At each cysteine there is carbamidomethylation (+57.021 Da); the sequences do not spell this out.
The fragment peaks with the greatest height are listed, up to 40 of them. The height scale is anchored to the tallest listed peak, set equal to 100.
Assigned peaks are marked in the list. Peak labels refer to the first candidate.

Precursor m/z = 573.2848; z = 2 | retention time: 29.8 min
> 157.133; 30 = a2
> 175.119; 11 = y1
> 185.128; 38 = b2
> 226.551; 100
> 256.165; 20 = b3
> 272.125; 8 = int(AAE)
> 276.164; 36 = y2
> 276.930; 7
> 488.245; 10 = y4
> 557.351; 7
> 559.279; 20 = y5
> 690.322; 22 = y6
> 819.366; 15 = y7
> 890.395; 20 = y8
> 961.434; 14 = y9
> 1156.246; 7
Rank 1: ALAAEMAPDTR [0.99]
Calculated monoisotopic mass: 1144.5547 Da
Precursor error: +0.3 ppm
Explained intensity: 67%
Bond coverage: 8 of 10
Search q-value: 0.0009
Residues whose order the peaks leave open: A1-L2, P8-D9

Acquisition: enzyme=trypsin. Acquisition: HCD on Orbitrap Exploris 480.